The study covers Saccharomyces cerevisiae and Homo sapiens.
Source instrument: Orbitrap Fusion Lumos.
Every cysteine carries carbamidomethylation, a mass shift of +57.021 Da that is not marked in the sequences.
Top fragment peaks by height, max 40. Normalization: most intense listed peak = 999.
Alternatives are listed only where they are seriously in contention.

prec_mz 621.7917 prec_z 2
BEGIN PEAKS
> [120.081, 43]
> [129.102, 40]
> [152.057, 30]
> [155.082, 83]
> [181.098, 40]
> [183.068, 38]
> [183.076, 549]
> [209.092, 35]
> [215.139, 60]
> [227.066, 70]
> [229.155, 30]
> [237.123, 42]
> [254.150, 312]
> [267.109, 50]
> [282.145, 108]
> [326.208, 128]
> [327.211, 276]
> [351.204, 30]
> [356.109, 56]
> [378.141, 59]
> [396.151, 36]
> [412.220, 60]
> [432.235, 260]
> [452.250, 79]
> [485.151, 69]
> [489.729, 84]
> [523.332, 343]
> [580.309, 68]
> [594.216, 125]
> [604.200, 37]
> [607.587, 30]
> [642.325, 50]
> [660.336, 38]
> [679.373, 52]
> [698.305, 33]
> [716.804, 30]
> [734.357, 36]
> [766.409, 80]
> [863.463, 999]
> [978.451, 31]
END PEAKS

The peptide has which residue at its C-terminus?
Lysine, K.

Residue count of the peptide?
Peptide length = 11 residues.

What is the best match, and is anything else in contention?
(ac)-S(ph)AVPSVQTFGK [very high, 99%]

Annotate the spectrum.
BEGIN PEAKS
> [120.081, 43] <F immonium>
> [129.102, 40] <y1-H2O>
> [152.057, 30] <unknown>
> [155.082, 83] <unknown>
> [181.098, 40] <unknown>
> [183.068, 38] <unknown>
> [183.076, 549] <b2-H3PO4>
> [209.092, 35] <unknown>
> [215.139, 60] <unknown>
> [227.066, 70] <unknown>
> [229.155, 30] <unknown>
> [237.123, 42] <unknown>
> [254.150, 312] <unknown>
> [267.109, 50] <unknown>
> [282.145, 108] <b3-H3PO4>
> [326.208, 128] <unknown>
> [327.211, 276] <unknown>
> [351.204, 30] <y3>
> [356.109, 56] <unknown>
> [378.141, 59] <unknown>
> [396.151, 36] <unknown>
> [412.220, 60] <int PSVQ>
> [432.235, 260] <y8^2>
> [452.250, 79] <y4>
> [485.151, 69] <unknown>
> [489.729, 84] <unknown>
> [523.332, 343] <unknown>
> [580.309, 68] <y5>
> [594.216, 125] <unknown>
> [604.200, 37] <unknown>
> [607.587, 30] <unknown>
> [642.325, 50] <unknown>
> [660.336, 38] <int PSVQTF>
> [679.373, 52] <y6>
> [698.305, 33] <unknown>
> [716.804, 30] <unknown>
> [734.357, 36] <unknown>
> [766.409, 80] <y7>
> [863.463, 999] <y8>
> [978.451, 31] <unknown>
END PEAKS

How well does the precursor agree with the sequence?
Calc. m/z 621.7919, error -0.4 ppm.

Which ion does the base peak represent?
The signal at m/z 863.463 is annotated y8: the last 8 residues (PSVQTFGK), charge 1+.

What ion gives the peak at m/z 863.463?
At m/z 863.463 the ion is y8, which denotes the last 8 residues (PSVQTFGK), charge 1+.